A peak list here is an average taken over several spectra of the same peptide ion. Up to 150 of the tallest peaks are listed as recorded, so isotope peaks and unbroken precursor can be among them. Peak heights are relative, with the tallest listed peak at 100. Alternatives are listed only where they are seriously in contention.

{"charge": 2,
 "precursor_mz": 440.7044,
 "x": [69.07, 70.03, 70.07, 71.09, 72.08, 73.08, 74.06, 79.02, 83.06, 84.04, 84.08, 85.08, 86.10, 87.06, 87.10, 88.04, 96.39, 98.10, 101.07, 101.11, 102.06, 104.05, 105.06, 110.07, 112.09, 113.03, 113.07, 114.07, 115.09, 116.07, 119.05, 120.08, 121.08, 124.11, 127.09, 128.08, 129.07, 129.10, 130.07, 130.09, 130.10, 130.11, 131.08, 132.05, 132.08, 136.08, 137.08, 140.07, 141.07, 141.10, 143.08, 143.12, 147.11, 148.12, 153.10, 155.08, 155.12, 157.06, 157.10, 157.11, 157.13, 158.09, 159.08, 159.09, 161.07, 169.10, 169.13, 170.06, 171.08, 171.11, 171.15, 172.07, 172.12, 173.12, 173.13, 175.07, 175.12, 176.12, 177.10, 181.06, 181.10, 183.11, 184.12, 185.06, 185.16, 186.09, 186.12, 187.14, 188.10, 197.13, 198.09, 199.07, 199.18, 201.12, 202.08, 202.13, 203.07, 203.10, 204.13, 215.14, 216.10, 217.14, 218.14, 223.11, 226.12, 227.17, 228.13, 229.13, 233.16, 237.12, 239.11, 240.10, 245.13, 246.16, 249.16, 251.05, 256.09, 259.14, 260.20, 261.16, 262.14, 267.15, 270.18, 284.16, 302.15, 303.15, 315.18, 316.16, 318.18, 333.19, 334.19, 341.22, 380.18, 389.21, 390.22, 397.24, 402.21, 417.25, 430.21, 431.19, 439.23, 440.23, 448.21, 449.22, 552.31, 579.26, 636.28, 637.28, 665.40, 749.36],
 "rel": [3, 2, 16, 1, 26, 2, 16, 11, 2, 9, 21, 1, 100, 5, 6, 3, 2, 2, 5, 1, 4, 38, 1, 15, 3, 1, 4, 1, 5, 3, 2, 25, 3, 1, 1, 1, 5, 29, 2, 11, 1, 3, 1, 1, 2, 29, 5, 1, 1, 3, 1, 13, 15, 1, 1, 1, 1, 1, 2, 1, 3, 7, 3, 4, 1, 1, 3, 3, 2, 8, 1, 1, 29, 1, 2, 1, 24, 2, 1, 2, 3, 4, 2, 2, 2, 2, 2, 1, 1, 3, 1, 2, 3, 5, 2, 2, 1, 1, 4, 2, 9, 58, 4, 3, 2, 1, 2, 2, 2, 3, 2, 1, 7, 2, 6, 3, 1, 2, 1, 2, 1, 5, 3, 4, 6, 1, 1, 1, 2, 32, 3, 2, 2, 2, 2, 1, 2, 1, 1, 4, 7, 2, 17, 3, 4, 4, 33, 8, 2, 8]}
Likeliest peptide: MLGMN[+0.9840]SAR (high)
Matched intensity: 47%
Peak labels: Imm-L/I at 86.10 | a_2 at 217.14 | Imm-M at 104.05 | y_6 at 636.28 | y_3 at 333.19 | y_1 at 175.12 | y_4 at 448.21 | int. LG-CO at 143.12 | y_4-NH3++ at 216.10 | y_7 at 749.36 | int. LG at 171.11 | y_6 M+1 at 637.28 | b_2 at 245.13 | y_1-NH3 at 158.09 | Imm-L/I M+1 at 87.10 | b_3 at 302.15 | a_2 M+1 at 218.14 | y_5 at 579.26 | y_4-NH3 at 431.19 | y_3 M+1 at 334.19 | Imm-R-NH3 at 112.09 | int. SA at 159.08 | y_4 M+1 at 449.22 | y_2 at 246.16 | int. N[+0.9840]S-H2O at 185.06 | y_2-NH3 at 229.13 | y_1 M+1 at 176.12 | int. SA-H2O at 141.07 | y_3-NH3 at 316.16 | y_4-H2O at 430.21 | int. N[+0.9840]S at 203.07 | int. SA-CO at 131.08 | y_1-H2O at 157.11 | int. N[+0.9840]S-CO at 175.07 | Imm-M M+1 at 105.06 | y_3-H2O at 315.18 | b_3 M+1 at 303.15

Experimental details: Derived from Escherichia coli. Fragmentation | HCD.